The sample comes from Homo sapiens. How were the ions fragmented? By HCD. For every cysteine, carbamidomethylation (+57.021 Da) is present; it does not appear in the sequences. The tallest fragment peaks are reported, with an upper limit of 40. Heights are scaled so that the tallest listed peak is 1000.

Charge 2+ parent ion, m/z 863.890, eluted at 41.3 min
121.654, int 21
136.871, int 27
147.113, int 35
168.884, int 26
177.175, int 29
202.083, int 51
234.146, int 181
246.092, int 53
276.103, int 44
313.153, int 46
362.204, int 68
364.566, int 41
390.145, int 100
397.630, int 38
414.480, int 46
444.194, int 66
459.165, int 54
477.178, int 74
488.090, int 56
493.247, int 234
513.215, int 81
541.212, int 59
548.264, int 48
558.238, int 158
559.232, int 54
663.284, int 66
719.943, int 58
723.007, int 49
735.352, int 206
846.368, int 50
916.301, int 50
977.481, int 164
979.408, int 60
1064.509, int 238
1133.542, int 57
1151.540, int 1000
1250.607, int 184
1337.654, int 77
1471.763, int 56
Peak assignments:
147.113  y1
234.146  y2
362.204  y3
493.247  y4
735.352  y6
977.481  y8
1064.509  y9
1151.540  y10
1250.607  y11
1337.654  y12
276.103  b3
390.145  b4
477.178  b5
663.284  b7
1133.542  y10-18
459.165  b5-18
558.238  b6-18
846.368  b9-17
202.083  NS internal
246.092  MN internal
Putative peptide: SGMNSVSSIQ[Deamidated]NQMQSK
Conf.: 85%
Calculated monoisotopic mass: 1725.7662 Da | Share of listed intensity explained: 77% | Protein's organism: Homo sapiens | Neutral mass: 1725.765 Da | Order not fixed by the main ion series: S1-M3, I9-Q10, N11-Q12